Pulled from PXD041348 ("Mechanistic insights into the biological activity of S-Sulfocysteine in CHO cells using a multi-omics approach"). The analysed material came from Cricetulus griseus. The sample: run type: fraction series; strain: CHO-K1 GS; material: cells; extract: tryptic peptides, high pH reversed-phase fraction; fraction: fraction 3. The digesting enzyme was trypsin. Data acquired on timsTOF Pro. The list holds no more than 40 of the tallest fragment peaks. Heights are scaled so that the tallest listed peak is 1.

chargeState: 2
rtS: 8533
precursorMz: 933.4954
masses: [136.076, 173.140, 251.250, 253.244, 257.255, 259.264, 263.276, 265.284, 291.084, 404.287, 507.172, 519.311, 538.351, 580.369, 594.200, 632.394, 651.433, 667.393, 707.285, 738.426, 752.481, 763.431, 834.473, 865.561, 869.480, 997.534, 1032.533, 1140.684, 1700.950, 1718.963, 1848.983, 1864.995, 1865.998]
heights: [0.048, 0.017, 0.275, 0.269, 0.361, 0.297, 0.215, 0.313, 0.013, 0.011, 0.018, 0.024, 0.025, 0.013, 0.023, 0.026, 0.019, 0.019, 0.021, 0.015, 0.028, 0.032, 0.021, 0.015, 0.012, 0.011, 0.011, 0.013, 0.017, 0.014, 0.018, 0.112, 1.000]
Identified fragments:
y2 +K(tmtpro)E	580.369
y3 +S	667.393
y4 +A	738.426
y5 +M	869.480
y6 +Y	1032.533
b1 +(tmtpro)-V	404.287
b2 +D	519.311
b3 +L	632.394
b4 +M	763.431
b5 +A	834.473
b6 +Y	997.534
b10	1718.963
b10-H2O	1700.950
p	1865.998
imm. Y	136.076
Call: (tmtpro)-VDLMAYMASK(tmtpro)E - strong
PTMs: a TMTpro tag on the N-terminus and a TMTpro tag on K10 | Formula: C70[13C]14H138N14[15N]4O24S2 | Share of listed intensity explained: 38% | Bond coverage: 10 of 10 | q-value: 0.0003